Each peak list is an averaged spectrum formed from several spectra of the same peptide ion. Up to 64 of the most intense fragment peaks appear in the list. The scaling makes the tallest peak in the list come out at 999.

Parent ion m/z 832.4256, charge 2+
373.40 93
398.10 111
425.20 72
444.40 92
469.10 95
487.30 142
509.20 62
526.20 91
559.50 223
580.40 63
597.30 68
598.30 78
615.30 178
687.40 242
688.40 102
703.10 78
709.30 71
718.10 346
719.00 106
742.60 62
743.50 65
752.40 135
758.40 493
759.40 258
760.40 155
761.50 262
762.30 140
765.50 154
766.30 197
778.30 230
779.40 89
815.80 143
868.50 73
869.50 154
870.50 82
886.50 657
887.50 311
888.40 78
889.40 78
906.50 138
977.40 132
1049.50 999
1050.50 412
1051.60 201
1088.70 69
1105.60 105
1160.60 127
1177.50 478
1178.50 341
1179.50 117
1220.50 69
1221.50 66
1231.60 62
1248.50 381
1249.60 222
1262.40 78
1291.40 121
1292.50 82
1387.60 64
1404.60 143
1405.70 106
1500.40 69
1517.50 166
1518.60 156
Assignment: AASWAQYQAQDALIK, probability 0.99
Molecular formula: C75H114N20O23
Matched intensity: 76%
Protein's organism: Escherichia coli
Order taken from the database: I14-K15
What each peak is:
373.40  y3
398.10  b4-H2O
444.40  y4
469.10  b5-H2O
487.30  b5
580.40  y10-H2O(2+)
597.30  b6-H2O
598.30  b6-NH3
615.30  b6
687.40  y6
688.40  y6+i
718.10  y12(2+)
752.40  y13-H2O(2+)
758.40  y7
759.40  y7+i
761.50  y13(2+)
778.30  b7
779.40  b7+i
868.50  y8-H2O
869.50  y8-NH3
870.50  y8-NH3+i
886.50  y8
887.50  y8+i
906.50  b8
977.40  b9
1049.50  y9
1050.50  y9+i
1105.60  b10
1160.60  y10-NH3
1177.50  y10
1178.50  y10+i
1220.50  b11
1221.50  b11+i
1231.60  y11-NH3
1248.50  y11
1249.60  y11+i
1291.40  b12
1292.50  b12+i
1387.60  b13-NH3
1404.60  b13
1405.70  b13+i

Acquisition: The analysed material came from Escherichia coli. The technique used to fragment the peptides was CID. MS2 resolution: low (0.5 m/z tolerance).